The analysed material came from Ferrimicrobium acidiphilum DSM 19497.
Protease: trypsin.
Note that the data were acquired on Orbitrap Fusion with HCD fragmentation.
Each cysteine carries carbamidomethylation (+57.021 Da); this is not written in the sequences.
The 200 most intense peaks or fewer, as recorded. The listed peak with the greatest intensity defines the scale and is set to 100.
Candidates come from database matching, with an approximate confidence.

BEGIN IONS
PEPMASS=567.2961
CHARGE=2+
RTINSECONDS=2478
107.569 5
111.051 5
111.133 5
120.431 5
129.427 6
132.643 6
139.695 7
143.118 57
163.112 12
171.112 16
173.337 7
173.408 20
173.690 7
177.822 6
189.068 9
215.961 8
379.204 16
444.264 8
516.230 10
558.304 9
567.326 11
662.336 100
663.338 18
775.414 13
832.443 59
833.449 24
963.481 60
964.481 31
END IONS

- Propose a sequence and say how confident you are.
  1. GIMGLPWMTK (prob. 0.99)

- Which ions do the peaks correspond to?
  y5 (662.336), y8 (963.481), y7 (832.443), a2 (143.118), y8 isotope (964.481), y7 isotope (833.449), y5 isotope (663.338), b2 (171.112), y3 (379.204), y6 (775.414), PWMT internal (516.230), MG internal (189.068)

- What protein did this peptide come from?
  Acetoin:2,6-dichlorophenolindophenol oxidoreductase subunit beta (acoB, A0A0D8FYN8), residues 187 to 196.